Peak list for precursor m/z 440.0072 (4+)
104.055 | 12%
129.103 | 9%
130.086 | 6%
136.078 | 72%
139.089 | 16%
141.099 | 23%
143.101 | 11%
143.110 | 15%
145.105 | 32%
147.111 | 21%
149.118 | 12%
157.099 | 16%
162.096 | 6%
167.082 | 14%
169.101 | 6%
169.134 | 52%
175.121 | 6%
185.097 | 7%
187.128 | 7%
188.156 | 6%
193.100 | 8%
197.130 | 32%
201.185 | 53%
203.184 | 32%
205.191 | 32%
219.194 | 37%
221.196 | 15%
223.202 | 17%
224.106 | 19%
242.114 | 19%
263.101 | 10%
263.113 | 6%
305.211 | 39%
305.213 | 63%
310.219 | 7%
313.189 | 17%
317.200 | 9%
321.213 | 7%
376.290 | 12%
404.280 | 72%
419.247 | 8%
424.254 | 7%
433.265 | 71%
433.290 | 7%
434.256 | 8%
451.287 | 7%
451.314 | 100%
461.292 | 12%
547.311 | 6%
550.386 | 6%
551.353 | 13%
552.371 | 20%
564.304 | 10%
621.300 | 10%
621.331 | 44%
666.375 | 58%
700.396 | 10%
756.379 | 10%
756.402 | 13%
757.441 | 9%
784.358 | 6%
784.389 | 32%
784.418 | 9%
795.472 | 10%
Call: [+304.2054]-QMGYPVLNVK[+304.2054] (99%)
Elemental formula: C66[13C]14H133N19[15N]2O20S | Theoretical neutral mass: 1756.0167 Da | Precursor mass error: -9.7 ppm | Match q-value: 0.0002 | Protein match: Aminopeptidase (ENPEP, A0ABI7YXB6) | Protein's organism: Felis catus
Fragment annotation: 104.06 -> imm(M), 136.08 -> imm(Y), 305.21 -> whole tag, 424.25 -> internal-PVLN, 433.27 -> b1, 451.31 -> y1, 550.39 -> y2, 564.30 -> b2, 621.33 -> b3, 784.39 -> b4

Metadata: Species of origin: Felis catus. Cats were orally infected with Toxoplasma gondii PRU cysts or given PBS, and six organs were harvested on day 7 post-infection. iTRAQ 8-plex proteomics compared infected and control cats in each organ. Sample details: time: 7 days post-infection. The peptides come from proteins digested with trypsin. Mass spectrometer used: TripleTOF 5600.